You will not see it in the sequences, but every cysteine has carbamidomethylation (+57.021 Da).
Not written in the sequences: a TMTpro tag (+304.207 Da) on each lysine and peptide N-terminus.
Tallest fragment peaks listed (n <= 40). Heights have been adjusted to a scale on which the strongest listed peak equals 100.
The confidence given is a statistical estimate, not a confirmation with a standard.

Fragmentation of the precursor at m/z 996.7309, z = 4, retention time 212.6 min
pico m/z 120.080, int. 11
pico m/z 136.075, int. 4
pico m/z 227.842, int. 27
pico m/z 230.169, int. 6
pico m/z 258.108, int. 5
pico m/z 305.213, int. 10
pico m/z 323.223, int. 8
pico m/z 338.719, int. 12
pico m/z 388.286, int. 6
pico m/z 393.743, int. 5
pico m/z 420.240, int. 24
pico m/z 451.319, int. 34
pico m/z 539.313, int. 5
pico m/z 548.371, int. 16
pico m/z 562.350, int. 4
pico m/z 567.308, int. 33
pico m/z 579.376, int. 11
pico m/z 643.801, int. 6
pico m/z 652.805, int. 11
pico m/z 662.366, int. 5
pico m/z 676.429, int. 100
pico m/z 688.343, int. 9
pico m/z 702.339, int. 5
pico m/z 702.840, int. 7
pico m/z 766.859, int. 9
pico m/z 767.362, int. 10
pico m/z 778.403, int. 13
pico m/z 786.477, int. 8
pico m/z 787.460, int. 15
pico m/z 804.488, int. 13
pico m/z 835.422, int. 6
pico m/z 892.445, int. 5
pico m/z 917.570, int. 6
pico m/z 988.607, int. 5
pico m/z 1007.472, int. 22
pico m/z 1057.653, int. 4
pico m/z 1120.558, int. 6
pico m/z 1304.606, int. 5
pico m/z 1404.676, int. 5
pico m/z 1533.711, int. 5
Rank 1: DFPNGGDLS(ph)DVEFDSSLSNASGAESLAIQPQK
Estimated probability: 90%
Mods: phosphorylation on S9
Chemical formula: C156[13C]14H266N39[15N]4O64P
Calculated monoisotopic mass: 3982.8970 Da
Precursor mass error: -0.6 ppm
Matched intensity: 70%
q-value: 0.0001
Protein match: Phosphatidylinositol-3,5-bisphosphate 3-phosphatase MTMR3 (MTMR3, Q13615)
Residues: 280-311
Species: Homo sapiens
Observed mass: 3982.894 Da
Ions assigned: 451.32: y1 +K, 579.38: y2 +Q, 676.43: y3 +P, 338.72: y3²⁺, 804.49: y4 +Q, 917.57: y5 +I, 988.61: y6 +A, 420.24: b1 +D, 567.31: b2 +F, 778.40: b4 +PN, 835.42: b5 +G, 892.45: b6 +G, 1007.47: b7 +D, 1120.56: b8 +L, 562.35: y2-NH3, 786.48: y4-H2O, 787.46: y4-NH3, 1304.61: b10-H3PO4, 539.31: a2, 258.11: int(GAE), 120.08: immonium F, 305.21: intact tag

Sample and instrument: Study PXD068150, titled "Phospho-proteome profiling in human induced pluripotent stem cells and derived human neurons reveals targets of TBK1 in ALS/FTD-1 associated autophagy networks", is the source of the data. Sample origin: Homo sapiens. Sample conditions: method: TMTpro 18-plex, Orbitrap HCD MS2. The digesting enzyme was trypsin. Method used for fragmentation: HCD.